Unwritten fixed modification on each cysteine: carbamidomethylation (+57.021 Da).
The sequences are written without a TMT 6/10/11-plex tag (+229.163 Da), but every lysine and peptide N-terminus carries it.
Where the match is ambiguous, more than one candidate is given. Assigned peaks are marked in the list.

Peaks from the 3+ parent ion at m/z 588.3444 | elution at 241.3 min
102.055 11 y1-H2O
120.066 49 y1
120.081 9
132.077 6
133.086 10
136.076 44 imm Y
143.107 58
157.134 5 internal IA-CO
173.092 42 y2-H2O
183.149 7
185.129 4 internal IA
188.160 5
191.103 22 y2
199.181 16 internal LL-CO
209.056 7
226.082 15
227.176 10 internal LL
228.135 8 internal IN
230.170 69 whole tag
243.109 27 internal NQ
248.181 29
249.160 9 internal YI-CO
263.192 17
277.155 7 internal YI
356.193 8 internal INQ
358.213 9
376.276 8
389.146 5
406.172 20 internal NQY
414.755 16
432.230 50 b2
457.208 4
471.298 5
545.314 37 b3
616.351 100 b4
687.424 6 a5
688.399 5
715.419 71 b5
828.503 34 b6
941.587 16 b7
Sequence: SDIAVLLINQYIAT
Conf.: 0.99
Next best: none
Chemical formula: C78[13C]4H136N17[15N]O24; Calculated mass: 1762.0079 Da; Precursor error: +1.9 ppm; Share of listed intensity explained: 76%; Cleavages seen: 8 of 13; Precursor neutral mass: 1762.011 Da; Specificity: one end was not made by the enzyme

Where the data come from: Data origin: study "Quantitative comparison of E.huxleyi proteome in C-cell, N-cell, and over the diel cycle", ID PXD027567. The origin of the sample is Emiliania huxleyi. Protein cleavage by trypsin. MS instrument: Q Exactive HF | fragmentation: HCD.